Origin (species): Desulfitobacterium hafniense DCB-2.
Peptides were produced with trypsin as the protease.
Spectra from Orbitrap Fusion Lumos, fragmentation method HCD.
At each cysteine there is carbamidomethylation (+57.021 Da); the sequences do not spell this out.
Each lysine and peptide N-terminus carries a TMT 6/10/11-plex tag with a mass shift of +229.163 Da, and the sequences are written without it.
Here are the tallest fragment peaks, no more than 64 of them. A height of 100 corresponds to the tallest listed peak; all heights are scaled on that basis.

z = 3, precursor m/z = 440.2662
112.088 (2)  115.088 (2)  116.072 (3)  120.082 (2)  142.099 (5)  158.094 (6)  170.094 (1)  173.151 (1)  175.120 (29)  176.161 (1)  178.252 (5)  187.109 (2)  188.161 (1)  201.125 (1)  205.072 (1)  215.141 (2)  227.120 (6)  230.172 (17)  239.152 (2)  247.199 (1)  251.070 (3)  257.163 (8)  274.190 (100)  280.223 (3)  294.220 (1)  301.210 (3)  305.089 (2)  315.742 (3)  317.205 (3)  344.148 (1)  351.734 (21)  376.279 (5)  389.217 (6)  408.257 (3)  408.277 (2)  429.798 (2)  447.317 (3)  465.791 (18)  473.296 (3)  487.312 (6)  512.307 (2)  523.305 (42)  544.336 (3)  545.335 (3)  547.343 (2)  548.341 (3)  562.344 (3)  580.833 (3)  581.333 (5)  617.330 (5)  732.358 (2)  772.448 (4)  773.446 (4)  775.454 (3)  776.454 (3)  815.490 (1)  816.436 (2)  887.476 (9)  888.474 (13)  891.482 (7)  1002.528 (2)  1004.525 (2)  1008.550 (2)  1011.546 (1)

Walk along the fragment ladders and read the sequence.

Precursor m/z 440.2662 at 3+ works out to 1317.777 Da neutral mass.

Here is the y series, read from the C-terminus and starting from water plus a proton (19.018):
y1 175.120: +156.102 = R
y2 274.190: +99.070 = V
y3 389.217: +115.027 = D
y5 617.330: +228.113 = a gap that fits D + L/I, or E + V, or M + P (order open)
y6 732.358: +115.028 = D
The whole peptide (MH+) lies 586.43 above the last y ion, matching K(+229.16) with the terminal +229.16

From these steps alone: KD{228.113}DVR.

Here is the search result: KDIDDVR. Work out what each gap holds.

ID weighs 228.111, for the gap of 228.113.
Peptide mass: 1317.766 Da (calculated).

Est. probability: 99%
Assignments: 175.120 (y1), 274.190 (y2), 389.217 (y3), 617.330 (y5), 732.358 (y6), 294.220 (b1(2+)), 351.734 (b2(2+)), 408.277 (b3(2+)), 465.791 (b4(2+)), 523.305 (b5(2+)), 158.094 (y1-NH3), 257.163 (y2-NH3), 344.148 (internal-DID), 112.088 (imm R-NH3), 230.172 (cleaved tag)